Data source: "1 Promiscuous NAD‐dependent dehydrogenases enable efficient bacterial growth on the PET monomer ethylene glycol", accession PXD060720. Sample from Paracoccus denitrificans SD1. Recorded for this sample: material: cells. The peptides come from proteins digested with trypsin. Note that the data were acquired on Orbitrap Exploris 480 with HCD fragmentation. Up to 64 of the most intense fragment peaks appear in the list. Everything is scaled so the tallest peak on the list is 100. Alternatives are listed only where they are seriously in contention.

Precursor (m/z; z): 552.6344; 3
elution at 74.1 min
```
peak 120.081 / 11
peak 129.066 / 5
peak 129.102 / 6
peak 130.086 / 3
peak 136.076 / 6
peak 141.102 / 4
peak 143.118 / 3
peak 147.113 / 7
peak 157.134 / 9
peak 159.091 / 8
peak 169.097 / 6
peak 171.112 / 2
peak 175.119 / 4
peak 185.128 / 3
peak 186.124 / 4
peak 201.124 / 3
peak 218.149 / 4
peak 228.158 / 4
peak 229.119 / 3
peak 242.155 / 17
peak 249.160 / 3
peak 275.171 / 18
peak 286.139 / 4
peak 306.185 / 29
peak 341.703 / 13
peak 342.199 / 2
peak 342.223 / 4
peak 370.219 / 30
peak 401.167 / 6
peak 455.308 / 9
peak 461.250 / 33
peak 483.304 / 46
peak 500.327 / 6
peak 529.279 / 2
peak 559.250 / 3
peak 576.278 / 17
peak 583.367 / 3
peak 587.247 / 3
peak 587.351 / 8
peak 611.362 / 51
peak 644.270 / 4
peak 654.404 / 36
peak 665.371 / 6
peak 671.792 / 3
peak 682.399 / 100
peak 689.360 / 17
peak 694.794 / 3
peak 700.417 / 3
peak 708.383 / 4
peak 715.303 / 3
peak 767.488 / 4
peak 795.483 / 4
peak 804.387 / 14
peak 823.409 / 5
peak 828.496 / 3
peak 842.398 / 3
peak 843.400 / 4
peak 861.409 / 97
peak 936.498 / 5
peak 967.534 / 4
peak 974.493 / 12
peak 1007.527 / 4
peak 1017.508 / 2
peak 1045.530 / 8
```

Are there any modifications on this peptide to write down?
None.

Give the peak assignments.
147.11 y1
218.15 y2
275.17 y3
461.25 y4
576.28 y5
689.36 y6
804.39 y7
861.41 y8
974.49 y9
1045.53 y10
370.22 b3
483.30 b4
242.16 b4++
611.36 b5
306.19 b5++
682.40 b6
341.70 b6++
795.48 b7
967.53 b9
129.10 y1-H2O
130.09 y1-NH3
201.12 y2-NH3
559.25 y5-NH3
843.40 y8-H2O
665.37 b6-NH3
342.22 a3
455.31 a4
583.37 a5
654.40 a6
767.49 a7
129.07 GA internal
143.12 IG-CO internal
157.13 AI-CO internal
171.11 IG internal
185.13 AI internal
229.12 DI internal
286.14 IGD internal
401.17 GDID internal
159.09 imm. W

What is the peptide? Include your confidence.
RNVIQAIGDIDWGAK (prob. 99%)

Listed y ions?
y1, y2, y3, y4, y5, y6, y7, y8, y9 and y10.

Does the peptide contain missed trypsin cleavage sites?
Count: 1. Location: after R1.

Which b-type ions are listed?
b3, b4, b5, b6, b7 and b9.

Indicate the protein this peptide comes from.
Citrate (Pro-3S)-lyase (Pden_0799, A1B067), residues 80 to 94.